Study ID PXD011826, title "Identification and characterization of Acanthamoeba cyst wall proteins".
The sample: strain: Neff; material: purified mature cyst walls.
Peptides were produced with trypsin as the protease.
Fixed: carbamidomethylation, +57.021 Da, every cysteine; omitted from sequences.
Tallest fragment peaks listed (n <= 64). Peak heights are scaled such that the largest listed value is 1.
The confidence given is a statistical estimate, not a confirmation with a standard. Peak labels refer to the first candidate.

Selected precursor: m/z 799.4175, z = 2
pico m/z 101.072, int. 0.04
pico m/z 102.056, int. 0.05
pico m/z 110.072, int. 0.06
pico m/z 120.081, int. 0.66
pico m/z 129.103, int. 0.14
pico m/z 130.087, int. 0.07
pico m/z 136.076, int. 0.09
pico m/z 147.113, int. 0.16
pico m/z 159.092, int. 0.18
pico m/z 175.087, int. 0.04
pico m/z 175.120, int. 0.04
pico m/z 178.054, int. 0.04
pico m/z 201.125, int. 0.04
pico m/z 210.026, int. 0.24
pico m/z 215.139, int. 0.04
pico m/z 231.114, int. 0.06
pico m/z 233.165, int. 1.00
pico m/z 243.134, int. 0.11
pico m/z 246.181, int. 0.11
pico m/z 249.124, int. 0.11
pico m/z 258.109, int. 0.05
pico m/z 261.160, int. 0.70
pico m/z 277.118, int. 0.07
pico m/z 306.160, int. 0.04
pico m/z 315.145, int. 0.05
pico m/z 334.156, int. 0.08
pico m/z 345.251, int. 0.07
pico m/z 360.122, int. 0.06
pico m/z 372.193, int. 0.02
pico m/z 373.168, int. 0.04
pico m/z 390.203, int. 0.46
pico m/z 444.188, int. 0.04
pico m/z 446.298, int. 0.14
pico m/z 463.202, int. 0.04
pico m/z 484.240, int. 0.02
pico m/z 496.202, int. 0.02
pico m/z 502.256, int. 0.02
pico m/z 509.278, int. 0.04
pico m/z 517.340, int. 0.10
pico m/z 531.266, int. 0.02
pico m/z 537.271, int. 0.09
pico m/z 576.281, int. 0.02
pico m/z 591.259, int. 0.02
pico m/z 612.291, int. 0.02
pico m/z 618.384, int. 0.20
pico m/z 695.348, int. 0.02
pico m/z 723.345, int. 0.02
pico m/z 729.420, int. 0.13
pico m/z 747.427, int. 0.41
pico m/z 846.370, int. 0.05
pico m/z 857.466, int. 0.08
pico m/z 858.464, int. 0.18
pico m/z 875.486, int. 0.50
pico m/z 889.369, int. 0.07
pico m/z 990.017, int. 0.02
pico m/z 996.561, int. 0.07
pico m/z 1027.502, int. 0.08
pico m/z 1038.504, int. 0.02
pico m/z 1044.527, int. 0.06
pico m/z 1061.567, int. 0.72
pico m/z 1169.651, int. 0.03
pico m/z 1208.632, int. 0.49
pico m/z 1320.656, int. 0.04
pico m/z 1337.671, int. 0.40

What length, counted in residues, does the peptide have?
Residue count: 13.

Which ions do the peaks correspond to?
| m/z | ion |
|---|---|
| 147.113 | y1 +K |
| 246.181 | y2 +V |
| 345.251 | y3 +V |
| 446.298 | y4 +T |
| 517.340 | y5 +A |
| 618.384 | y6 +T |
| 747.427 | y7 +E |
| 875.486 | y8 +Q |
| 1061.567 | y9 +W |
| 1208.632 | y10 +F |
| 1337.671 | y11 +E |
| 261.160 | b2 +FL |
| 390.203 | b3 +E |
| 537.271 | b4 +F |
| 723.345 | b5 +W |
| 129.103 | y1-H2O |
| 130.087 | y1-NH3 |
| 729.420 | y7-H2O |
| 857.466 | y8-H2O |
| 858.464 | y8-NH3 |
| 1320.656 | y11-NH3 |
| 372.193 | b3-H2O |
| 233.165 | a2 |
| 509.278 | a4 |
| 201.125 | int TV |
| 215.139 | int LE-CO |
| 243.134 | int LE |
| 249.124 | int EF-CO |
| 258.109 | int QE |
| 277.118 | int EF |
| 306.160 | int FW-CO |
| 315.145 | int WQ |
| 334.156 | int FW |
| 444.188 | int WQE |
| 576.281 | int LEFW |
| 591.259 | int EFWQ |
| 101.072 | imm. Q |
| 102.056 | imm. E |
| 120.081 | imm. F |
| 159.092 | imm. W |

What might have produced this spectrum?
1) FLEFWQETATVVK 99%

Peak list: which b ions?
b2, b3, b4 and b5.

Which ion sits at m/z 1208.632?
Peak m/z 1208.632 -> y10: the last 10 residues (FWQETATVVK), charge 1+.

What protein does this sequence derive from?
Actin bundling protein (ACA1_325510, L8H8Y9), residues 66 to 78.

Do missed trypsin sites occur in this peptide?
No, none.